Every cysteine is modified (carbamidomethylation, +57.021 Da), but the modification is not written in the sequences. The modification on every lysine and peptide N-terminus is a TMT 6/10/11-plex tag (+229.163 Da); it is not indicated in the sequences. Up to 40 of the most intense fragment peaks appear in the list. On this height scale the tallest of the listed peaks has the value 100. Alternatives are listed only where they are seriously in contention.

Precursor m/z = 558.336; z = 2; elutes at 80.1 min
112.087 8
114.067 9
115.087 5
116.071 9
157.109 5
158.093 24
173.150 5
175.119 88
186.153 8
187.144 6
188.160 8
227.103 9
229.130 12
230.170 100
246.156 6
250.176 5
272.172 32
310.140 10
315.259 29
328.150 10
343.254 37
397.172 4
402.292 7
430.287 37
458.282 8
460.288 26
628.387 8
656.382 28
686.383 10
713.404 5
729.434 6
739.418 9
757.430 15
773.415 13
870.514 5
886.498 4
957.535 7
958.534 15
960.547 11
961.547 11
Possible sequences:
* LSPETLAR: 0.99
Chemical formula: C46[13C]4H87N12[15N]O15; Intensity explained: 77%; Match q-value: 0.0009; Order not fixed by the main ion series: P3-E4
Fragment annotation: [(112.09, "immonium R-NH3"), (157.11, "y1-H2O"), (158.09, "y1-NH3"), (175.12, "y1"), (227.10, "int PE"), (229.13, "y2-NH3"), (230.17, "tag ion"), (246.16, "y2"), (310.14, "int PET-H2O"), (315.26, "a1"), (328.15, "int PET"), (343.25, "b1"), (402.29, "a2"), (430.29, "b2"), (460.29, "y4"), (628.39, "a4"), (656.38, "b4"), (686.38, "y6"), (729.43, "a5"), (739.42, "b5-H2O"), (757.43, "b5"), (773.42, "y7"), (870.51, "b6")]

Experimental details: The sample was prepared from Emiliania huxleyi. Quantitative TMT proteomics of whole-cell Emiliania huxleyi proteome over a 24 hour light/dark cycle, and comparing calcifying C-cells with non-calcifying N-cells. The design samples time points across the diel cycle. Proteolytic enzyme: trypsin. Acquisition: HCD on Q Exactive HF.